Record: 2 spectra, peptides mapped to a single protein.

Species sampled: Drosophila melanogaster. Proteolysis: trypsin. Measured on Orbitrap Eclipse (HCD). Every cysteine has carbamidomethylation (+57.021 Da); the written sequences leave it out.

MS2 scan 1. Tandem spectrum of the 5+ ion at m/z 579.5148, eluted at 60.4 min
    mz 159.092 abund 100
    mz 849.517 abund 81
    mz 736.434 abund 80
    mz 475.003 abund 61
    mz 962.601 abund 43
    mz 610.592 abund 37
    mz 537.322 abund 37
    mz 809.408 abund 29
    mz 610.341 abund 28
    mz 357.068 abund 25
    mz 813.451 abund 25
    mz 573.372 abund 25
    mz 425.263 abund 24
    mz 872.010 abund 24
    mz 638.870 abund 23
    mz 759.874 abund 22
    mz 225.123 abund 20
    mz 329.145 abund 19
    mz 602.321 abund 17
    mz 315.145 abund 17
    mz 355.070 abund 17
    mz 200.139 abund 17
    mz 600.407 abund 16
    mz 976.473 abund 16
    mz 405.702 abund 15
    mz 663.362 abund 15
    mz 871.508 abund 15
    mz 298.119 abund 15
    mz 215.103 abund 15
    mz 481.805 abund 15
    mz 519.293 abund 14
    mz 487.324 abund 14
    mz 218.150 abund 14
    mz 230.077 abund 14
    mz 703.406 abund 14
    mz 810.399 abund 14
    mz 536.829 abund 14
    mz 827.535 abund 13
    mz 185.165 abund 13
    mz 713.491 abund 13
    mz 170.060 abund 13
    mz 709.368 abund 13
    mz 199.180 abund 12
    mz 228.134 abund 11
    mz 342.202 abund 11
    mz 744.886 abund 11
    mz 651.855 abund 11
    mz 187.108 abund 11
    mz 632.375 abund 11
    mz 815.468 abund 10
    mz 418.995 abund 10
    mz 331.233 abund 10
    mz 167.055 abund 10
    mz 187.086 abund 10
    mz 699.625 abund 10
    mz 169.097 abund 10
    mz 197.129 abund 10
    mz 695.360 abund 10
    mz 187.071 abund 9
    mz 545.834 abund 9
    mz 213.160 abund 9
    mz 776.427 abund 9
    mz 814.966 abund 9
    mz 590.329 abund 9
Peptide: VDNVKEYQKVVDAEWQILYNKLAK
Certainty: almost certain, 99%
Fragment ions:
159.092 → imm W
187.071 → internal-DA
187.108 → a2
200.139 → y2-18
215.103 → b2
218.150 → y2
230.077 → internal-DN
315.145 → internal-WQ
329.145 → b3
331.233 → y3
425.263 → y7^2
481.805 → y8^2
519.293 → internal-YQKV
537.322 → y9-17^2
545.834 → y9^2
573.372 → y5
602.321 → b10^2
638.870 → y10^2
651.855 → b11^2
709.368 → b12^2
736.434 → y6
744.886 → b13^2
809.408 → b14^2
849.517 → y7
962.601 → y8
976.473 → b8

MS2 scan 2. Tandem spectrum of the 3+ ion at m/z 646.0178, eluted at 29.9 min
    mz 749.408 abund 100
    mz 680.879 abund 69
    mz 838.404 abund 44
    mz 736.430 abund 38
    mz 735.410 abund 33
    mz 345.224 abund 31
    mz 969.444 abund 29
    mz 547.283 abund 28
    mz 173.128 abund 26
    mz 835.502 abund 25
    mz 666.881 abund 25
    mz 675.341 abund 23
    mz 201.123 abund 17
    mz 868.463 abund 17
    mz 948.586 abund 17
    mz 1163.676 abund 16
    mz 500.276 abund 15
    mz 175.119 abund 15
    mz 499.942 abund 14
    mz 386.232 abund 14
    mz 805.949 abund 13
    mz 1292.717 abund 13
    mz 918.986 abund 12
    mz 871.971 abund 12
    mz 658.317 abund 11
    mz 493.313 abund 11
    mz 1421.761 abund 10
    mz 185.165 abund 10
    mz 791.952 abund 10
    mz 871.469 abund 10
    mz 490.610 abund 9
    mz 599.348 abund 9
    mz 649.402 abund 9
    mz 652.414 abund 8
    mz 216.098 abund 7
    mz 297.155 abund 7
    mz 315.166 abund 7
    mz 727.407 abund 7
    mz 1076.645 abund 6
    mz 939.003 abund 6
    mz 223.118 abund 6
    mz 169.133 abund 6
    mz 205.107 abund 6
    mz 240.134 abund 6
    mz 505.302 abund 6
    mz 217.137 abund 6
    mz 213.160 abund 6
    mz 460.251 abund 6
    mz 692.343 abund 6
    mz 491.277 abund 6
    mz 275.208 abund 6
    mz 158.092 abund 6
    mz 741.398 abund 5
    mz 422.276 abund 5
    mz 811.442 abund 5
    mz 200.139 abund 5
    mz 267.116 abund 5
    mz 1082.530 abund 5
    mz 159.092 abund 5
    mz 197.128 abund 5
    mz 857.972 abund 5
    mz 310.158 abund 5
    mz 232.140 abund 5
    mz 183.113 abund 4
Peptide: VTGGSLEESQLVSGVAFKK
Certainty: almost certain, 99%
Fragment ions:
173.128 → a2
183.113 → b2-18
201.123 → b2
216.098 → internal-TGG
240.134 → b3-18
275.208 → y2
297.155 → b4-18
315.166 → b4
422.276 → y3
493.313 → y4
649.402 → y6
736.430 → y7
811.442 → y15^2
835.502 → y8
868.463 → y17^2
918.986 → y18^2
948.586 → y9
1076.645 → y10
1163.676 → y11
1292.717 → y12
1421.761 → y13
Likely also present: LVAQCRTRVLYHLMYQSDLGR (4+), giving y1 175.119, b2 213.160, y2 232.140, y3 345.224, y4 460.251, y5 547.283, y6 675.341, y7 838.404, y8 969.444, y9 1082.530

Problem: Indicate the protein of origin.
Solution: T-complex protein 1 subunit eta (CCT7, Q9VHL2).

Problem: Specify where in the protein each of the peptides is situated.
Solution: VTGGSLEESQLVSGVAFKK (199-217), VDNVKEYQKVVDAEWQILYNKLAK (256-279).

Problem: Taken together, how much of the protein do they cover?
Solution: Sequence coverage is 8% (43 of 544 residues).